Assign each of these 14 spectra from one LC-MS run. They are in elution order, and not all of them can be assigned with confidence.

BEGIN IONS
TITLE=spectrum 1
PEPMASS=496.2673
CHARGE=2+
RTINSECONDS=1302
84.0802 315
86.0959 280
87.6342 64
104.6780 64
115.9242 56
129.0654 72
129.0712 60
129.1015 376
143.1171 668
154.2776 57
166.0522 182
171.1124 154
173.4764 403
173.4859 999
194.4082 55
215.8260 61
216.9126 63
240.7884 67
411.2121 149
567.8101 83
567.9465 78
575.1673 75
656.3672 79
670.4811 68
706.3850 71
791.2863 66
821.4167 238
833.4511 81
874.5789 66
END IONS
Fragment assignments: none
ID: none found

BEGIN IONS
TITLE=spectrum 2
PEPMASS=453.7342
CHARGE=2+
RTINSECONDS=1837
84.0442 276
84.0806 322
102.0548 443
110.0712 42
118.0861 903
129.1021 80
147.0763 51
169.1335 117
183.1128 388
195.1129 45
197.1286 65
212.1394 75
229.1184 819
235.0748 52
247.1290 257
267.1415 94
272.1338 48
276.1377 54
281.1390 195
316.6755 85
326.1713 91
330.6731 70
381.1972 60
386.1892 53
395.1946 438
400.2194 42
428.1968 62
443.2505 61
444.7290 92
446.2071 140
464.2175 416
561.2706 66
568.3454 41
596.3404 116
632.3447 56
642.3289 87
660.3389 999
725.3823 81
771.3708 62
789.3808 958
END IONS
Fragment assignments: {"b6": 660.3389, "b7": 789.3808, "y1": 118.0861, "y2-H2O": 229.1184, "immonium E": 102.0548, "b7 2+": 395.1946, "b4": 464.2175, "immonium K-NH3": 84.0806, "immonium E-H2O": 84.0442, "y2": 247.1290, "b5 2+": 281.1390, "b4-H2O": 446.2071, "internal PV-CO": 169.1335, "b6-CH4SO": 596.3404, "precursor-H2O 2+": 444.7290, "internal PVE": 326.1713, "b6-H2O": 642.3289, "b7-CH4SO": 725.3823, "b2-CH4SO": 212.1394, "b6 2+": 330.6731, "b5": 561.2706, "internal PV": 197.1286, "b7-H2O": 771.3708, "y4": 443.2505, "a6": 632.3447, "b2": 276.1377, "b7-H2O 2+": 386.1892, "internal M[Oxidation]S": 235.0748, "b5-H2O 2+": 272.1338, "b4-CH4SO": 400.2194}
ID: KM[Oxidation]STPVEV - 0.95
Intensity explained: 89%
Bond coverage: 5 of 7

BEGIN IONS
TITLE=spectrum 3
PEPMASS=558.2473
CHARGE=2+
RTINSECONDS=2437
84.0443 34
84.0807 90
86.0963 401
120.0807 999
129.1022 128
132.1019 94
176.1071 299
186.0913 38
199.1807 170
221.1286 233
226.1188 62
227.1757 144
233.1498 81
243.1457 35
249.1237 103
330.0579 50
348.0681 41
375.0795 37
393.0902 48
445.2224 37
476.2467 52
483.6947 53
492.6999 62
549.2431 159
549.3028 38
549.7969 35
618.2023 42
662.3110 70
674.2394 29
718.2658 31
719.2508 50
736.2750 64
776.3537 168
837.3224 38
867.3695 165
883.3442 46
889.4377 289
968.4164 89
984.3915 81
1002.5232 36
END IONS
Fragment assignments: none
ID: no reliable match

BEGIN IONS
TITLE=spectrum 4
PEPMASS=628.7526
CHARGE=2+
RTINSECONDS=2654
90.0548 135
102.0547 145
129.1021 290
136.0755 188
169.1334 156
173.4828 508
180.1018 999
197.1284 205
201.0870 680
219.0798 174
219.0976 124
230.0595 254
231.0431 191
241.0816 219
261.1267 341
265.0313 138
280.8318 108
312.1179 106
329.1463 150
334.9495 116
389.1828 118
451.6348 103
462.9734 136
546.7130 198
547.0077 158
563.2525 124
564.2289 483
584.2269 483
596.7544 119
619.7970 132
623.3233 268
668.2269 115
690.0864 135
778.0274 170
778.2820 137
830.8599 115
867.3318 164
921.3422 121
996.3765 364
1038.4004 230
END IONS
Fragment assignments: none
ID: unidentified

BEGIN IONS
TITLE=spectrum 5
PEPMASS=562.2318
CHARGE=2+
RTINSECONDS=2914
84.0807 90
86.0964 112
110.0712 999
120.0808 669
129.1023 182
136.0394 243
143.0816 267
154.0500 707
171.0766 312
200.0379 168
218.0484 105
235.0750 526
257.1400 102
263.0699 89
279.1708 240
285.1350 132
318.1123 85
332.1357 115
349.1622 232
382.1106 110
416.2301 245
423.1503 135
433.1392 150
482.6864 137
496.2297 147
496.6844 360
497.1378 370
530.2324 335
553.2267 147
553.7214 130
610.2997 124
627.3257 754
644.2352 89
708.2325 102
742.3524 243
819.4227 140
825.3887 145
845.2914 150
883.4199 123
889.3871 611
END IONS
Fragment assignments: none
ID: no reliable match

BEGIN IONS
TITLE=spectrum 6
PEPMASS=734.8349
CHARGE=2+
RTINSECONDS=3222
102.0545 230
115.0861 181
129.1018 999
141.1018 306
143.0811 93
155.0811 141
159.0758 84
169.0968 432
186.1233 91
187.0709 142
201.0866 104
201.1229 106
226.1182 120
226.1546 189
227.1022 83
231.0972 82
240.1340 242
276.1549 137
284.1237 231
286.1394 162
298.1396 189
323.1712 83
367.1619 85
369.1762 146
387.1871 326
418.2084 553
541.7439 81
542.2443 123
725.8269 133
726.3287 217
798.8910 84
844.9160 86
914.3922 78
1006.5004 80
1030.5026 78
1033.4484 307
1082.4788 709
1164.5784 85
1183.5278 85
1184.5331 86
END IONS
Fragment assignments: none
ID: no confident match

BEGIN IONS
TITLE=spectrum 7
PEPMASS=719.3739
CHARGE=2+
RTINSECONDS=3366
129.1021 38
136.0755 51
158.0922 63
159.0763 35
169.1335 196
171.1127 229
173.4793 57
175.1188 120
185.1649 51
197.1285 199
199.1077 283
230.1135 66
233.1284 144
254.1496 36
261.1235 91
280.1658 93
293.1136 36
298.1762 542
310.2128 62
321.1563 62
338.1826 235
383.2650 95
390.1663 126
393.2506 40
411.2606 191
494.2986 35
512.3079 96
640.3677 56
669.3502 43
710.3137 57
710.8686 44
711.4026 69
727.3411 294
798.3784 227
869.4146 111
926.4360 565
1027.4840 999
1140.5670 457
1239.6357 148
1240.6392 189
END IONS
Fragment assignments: none
ID: no peptide assigned

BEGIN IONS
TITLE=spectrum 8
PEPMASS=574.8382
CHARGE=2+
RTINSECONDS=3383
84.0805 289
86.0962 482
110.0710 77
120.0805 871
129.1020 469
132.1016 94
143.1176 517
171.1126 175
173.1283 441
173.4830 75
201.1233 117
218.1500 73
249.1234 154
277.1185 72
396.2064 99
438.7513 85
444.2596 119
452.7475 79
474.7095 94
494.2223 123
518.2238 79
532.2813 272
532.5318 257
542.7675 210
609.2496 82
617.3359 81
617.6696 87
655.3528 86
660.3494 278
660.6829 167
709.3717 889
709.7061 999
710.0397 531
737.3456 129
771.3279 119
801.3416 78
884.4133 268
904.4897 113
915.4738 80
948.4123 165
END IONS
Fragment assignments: {"immonium L/I": 86.0962, "immonium K-NH3": 84.0805, "b8": 904.4897, "b7 2+": 396.2064, "y1": 132.1016, "b8 2+": 452.7475, "immonium H": 110.0710}
ID: KLEPHEGLLL - 0.40

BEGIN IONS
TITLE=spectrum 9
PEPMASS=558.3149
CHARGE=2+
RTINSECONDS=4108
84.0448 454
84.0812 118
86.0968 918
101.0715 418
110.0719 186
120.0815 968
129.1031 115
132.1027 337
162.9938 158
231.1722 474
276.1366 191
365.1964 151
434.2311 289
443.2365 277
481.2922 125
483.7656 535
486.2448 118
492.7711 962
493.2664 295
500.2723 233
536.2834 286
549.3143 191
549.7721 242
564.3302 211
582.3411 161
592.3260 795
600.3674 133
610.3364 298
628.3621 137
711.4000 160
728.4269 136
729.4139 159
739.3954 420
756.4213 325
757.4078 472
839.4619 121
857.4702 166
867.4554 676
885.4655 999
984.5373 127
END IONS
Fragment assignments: {"b7": 885.4655, "immonium F": 120.0815, "b8 2+": 492.7711, "immonium L/I": 86.0968, "b5-H2O": 592.3260, "b7-H2O": 867.4554, "b8-H2O 2+": 483.7656, "y2": 231.1722, "b6": 757.4078, "immonium E-H2O": 84.0448, "b6-H2O": 739.3954, "immonium Q": 101.0715, "y1": 132.1027, "internal PRQVFQ": 756.4213, "b5": 610.3364, "b7-H2O 2+": 434.2311, "b7 2+": 443.2365, "precursor-H2O 2+": 549.3143, "internal FQ": 276.1366, "a7": 857.4702, "a5": 582.3411, "a6": 729.4139, "b3-H2O": 365.1964, "internal PRQVF": 628.3621, "b8": 984.5373, "internal PRQV": 481.2922}
ID: EPRQVFQVL - 0.90
Intensity explained: 81%
Bond coverage: 4 of 8
Source protein: Protocadherin Fat 4 (FAT4, Q6V0I7)
Position in protein: 44-52
Taxon: Homo sapiens

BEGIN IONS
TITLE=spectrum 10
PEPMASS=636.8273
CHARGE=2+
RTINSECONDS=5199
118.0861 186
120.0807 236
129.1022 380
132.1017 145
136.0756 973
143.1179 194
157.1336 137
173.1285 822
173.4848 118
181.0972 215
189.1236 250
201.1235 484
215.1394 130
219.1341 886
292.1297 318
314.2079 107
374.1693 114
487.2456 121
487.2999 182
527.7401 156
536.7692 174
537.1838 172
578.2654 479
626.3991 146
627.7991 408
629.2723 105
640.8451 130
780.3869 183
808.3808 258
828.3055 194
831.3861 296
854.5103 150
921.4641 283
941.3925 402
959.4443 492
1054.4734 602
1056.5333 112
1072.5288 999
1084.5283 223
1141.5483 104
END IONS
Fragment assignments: none
ID: unassigned

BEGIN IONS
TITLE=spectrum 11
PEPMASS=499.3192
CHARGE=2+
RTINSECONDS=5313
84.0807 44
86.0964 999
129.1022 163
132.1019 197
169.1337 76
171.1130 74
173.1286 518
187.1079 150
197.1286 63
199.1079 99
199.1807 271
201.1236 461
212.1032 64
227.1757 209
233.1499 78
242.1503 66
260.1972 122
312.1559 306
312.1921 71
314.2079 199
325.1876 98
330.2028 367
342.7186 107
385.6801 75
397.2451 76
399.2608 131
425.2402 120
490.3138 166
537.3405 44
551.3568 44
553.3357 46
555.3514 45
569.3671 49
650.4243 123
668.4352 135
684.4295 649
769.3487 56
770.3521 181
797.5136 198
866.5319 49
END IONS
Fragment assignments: {"immonium L/I": 86.0964, "y3": 330.2028, "a2": 199.1807, "b2": 227.1757, "y1": 132.1019, "precursor-H2O 2+": 490.3138, "b6": 668.4352, "b6-H2O": 650.4243, "y2": 233.1499, "y3-H2O": 312.1921, "b8": 866.5319, "b5": 569.3671, "b5-H2O": 551.3568}
ID: IIIQTVPTL - 0.95
Intensity explained: 39%
Bond coverage: 5 of 8
Source protein: Cyclic AMP-dependent transcription factor ATF-6 alpha (ATF6, P18850)
Position in protein: 203-211
Taxon: Homo sapiens

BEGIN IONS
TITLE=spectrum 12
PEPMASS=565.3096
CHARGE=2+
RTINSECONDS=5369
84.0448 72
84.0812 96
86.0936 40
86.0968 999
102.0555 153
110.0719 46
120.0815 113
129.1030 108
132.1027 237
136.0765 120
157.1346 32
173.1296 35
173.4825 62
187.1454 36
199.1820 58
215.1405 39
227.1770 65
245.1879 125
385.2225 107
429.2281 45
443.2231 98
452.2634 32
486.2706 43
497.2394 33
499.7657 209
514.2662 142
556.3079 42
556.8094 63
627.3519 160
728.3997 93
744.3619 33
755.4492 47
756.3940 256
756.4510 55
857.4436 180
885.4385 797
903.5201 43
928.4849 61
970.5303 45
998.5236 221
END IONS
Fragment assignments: {"immonium L/I": 86.0968, "b7": 885.4385, "b6": 756.3940, "y1": 132.1027, "b8": 998.5236, "b8 2+": 499.7657, "a7": 857.4436, "b5": 627.3519, "immonium E": 102.0555, "b4": 514.2662, "y2": 245.1879, "b3": 385.2225, "b7 2+": 443.2231, "a6": 728.3997, "immonium E-H2O": 84.0448, "y2-H2O": 227.1770, "a8": 970.5303, "a4": 486.2706, "precursor-H2O 2+": 556.3079, "b4-NH3": 497.2394}
ID: RLDELEELL - 0.90
Intensity explained: 78%
Bond coverage: 6 of 8

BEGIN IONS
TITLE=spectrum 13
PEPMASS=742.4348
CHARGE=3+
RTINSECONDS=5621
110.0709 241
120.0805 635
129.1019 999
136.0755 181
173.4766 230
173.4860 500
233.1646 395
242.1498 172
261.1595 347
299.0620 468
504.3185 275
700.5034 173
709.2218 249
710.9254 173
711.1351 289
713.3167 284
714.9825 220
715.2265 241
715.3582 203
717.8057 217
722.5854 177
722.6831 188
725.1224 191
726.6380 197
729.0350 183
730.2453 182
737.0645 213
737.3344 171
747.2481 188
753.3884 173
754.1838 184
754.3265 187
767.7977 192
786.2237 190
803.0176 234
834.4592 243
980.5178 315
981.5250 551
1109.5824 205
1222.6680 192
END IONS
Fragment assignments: none
ID: unidentified

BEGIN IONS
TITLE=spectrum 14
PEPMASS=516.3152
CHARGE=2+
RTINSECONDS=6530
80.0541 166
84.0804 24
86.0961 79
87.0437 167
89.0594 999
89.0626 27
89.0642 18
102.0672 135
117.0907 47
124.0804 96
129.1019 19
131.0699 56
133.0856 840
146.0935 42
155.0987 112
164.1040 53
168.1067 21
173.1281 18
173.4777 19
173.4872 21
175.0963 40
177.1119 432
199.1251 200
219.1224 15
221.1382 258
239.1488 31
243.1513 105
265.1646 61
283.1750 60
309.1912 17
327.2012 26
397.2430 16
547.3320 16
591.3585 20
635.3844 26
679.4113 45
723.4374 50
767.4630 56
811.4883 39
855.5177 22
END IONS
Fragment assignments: none
ID: unidentified

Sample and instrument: Material from Homo sapiens was analysed. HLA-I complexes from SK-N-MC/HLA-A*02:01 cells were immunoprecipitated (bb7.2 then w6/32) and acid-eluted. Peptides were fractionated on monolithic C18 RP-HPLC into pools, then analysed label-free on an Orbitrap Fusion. The sample: run type: fraction series; strain: SK-N-MC expressing HLA-A*02:01; material: cells; health: Ewing sarcoma; treatment: interferon gamma; dose: 100 IU/mL; time: 24 h; extract: HLA class I peptides (bb7.2 immunoprecipitation); fraction: 4. No protease was used to prepare these peptides. Note that the data were acquired on Orbitrap Fusion with HCD fragmentation.